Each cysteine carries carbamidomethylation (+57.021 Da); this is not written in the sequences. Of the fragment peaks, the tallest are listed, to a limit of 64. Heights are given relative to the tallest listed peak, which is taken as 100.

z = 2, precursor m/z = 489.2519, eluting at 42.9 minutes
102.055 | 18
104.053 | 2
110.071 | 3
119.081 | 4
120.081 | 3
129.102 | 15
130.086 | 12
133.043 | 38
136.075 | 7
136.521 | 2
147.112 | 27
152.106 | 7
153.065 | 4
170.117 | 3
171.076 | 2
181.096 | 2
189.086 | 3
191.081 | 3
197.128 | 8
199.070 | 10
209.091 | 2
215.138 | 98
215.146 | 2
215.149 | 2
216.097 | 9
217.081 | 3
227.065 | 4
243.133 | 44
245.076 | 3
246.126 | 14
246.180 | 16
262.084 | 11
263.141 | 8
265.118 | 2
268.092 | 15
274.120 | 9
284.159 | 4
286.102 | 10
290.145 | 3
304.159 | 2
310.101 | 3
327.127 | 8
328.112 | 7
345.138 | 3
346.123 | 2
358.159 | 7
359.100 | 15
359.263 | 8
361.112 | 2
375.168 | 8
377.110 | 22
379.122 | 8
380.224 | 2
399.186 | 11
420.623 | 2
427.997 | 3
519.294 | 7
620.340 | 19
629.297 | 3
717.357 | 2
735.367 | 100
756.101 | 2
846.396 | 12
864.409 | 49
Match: LEDTCLVK, probability 0.99
Mods: only the fixed ones
Formula: C41H72N10O15S
Calculated mass: 976.4899 Da
Precursor mass error: -0.7 ppm
Protein: T-complex protein 1 subunit epsilon (Bma-cct-5, A0A4E9F855)
Residues: 220-227
Taxon: Brugia malayi
Observed mass: 976.489 Da
Order not shown by the fragments: none
Fragment assignments:
147.112,y1
246.180,y2
359.263,y3
519.294,y4
620.340,y5
735.367,y6
864.409,y7
243.133,b2
358.159,b3
129.102,y1-H2O
130.086,y1-NH3
717.357,y6-H2O
846.396,y7-H2O
215.138,a2
189.086,DT-CO internal
199.070,DT-H2O internal
217.081,DT internal
227.065,ED-H2O internal
245.076,ED internal
246.126,CL-CO internal
262.084,TC internal
274.120,CL internal
328.112,EDT-H2O internal
346.123,EDT internal
359.100,DTC-H2O internal
375.168,TCL internal
377.110,DTC internal
102.055,imm E
133.043,imm C(cam)

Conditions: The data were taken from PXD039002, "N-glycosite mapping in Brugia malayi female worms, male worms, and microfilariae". Taxon: Brugia malayi. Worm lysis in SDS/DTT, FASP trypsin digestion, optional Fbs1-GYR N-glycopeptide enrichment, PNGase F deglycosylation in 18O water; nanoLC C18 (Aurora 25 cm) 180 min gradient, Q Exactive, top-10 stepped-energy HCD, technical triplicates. For digestion, trypsin was used. How were the spectra acquired? On Q Exactive, using HCD.